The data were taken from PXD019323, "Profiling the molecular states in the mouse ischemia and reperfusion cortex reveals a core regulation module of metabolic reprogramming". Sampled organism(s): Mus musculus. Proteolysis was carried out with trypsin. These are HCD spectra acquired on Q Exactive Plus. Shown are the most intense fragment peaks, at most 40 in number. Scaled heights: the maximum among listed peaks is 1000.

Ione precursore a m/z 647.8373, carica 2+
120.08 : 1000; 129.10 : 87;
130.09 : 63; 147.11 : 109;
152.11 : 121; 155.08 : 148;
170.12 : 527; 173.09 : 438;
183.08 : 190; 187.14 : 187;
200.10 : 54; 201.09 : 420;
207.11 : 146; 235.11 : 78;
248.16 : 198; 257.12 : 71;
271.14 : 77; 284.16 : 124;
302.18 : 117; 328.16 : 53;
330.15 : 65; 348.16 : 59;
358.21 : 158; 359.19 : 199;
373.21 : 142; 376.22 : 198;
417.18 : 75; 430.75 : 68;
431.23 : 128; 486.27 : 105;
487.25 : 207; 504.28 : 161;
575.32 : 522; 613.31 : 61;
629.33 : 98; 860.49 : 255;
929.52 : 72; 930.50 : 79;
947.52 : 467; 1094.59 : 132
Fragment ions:
120.08	Imm-F
575.32	y5
947.52	y8
173.09	a2
201.09	b2
860.49	y7
487.25	y4-NH3
359.19	y3-NH3
376.22	y3
248.16	y2
183.08	b2-H2O
504.28	y4
358.21	y3-H2O
207.11	int FS-CO
373.21	int SK[+86.0368]A
1094.59	y9
147.11	y1
486.27	y4-H2O
629.33	y6-NH3
129.10	y1-H2O
930.50	y8-NH3
235.11	int FS
271.14	int AAQ
417.18	b4-H2O
929.52	y8-H2O
257.12	int QQ
430.75	y7++
330.15	b3-H2O
130.09	y1-NH3
348.16	b3
200.10	int AQ
328.16	int AQQ
Match: EAFSK[+86.0368]AAQQTK (prob. 0.90)
Mods: hydroxyisobutyrylation on K5; Chemical formula: C56H91N15O20; Matched intensity: 81%; Cleavages seen: 8 of 10; Organism: Mus musculus; Observed mass: 1293.660 Da; Residues the ladder does not order: E1-A2, K5-A6